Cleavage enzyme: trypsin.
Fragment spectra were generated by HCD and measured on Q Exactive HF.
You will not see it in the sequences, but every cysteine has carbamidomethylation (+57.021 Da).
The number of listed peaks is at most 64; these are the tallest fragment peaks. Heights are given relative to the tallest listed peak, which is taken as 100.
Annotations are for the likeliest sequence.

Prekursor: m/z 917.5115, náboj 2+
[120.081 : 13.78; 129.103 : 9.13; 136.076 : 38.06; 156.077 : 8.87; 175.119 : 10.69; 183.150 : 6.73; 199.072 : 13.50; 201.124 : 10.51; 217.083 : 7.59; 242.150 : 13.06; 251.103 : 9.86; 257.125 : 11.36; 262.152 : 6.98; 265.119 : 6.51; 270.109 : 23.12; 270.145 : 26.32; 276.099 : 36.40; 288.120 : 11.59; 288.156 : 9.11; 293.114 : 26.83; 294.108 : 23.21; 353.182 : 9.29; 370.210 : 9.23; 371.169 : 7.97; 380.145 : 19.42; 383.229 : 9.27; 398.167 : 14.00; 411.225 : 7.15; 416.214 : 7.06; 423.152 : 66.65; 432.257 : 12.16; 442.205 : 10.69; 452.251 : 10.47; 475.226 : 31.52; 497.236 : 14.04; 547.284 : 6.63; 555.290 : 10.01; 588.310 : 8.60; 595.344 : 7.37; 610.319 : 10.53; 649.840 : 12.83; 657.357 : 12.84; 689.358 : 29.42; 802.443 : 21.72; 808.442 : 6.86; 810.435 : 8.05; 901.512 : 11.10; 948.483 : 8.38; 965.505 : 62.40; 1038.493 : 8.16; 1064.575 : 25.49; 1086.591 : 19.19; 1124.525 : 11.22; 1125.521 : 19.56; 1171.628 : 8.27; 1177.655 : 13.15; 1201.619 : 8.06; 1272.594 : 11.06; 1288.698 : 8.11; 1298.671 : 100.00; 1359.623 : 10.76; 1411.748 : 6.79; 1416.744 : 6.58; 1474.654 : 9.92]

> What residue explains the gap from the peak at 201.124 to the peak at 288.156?
The gap is 87.032, which matches serine (S), residue mass 87.032.

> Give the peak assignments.
- y1, 156.077
- y2, 257.125
- y3, 371.169
- y4, 442.205
- y5, 555.290
- y9, 965.505
- y10, 1064.575
- y11, 1177.655
- b2, 201.124
- b3, 288.156
- b6, 657.357
- y9-NH3, 948.483
- y12-NH3, 1288.698
- y13-NH3, 1416.744
- y15-H2O^2, 808.442
- b3-H2O, 270.145
- b4-H2O, 383.229
- int(IQQ), 370.210
- int(PALE), 411.225
- int(SSIQ), 416.214
- int(PALELA), 595.344

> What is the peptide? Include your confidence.
ISSIQQIVPALELANTH
Posterior probability: 99%